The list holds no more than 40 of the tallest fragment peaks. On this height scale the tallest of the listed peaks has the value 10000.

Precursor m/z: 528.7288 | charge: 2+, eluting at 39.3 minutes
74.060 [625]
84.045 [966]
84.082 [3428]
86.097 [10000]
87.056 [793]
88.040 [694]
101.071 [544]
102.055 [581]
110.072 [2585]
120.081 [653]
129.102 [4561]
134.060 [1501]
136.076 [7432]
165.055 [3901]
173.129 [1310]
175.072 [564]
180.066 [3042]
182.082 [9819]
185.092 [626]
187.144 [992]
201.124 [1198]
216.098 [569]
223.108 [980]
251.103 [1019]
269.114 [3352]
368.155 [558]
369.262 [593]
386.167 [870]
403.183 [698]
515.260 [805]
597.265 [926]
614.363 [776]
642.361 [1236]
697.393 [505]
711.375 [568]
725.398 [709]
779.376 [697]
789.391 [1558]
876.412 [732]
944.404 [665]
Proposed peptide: LSDSPSNSSY
P(correct): 90%
Close rivals: none close
Mods: none
Elemental formula: C43H65N11O20
Theoretical neutral mass: 1055.4407 Da
Share of listed intensity explained: 52%
Bonds covered: 4 of 9
Observed mass: 1055.443 Da
Assigned peaks: Imm-L/I = 86.097; y1 = 182.082; Imm-Y = 136.076; y2 = 269.114; a2 = 173.129; b2 = 201.124; y2-H2O = 251.103; internal SPSN = 386.167; Imm-N = 87.056; b4 = 403.183; Imm-D = 88.040; internal SP = 185.092; internal SS = 175.072

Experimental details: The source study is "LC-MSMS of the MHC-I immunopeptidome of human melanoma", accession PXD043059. Source organism: Homo sapiens. No protease digestion was performed before the peptides were measured. Run on orbitrap.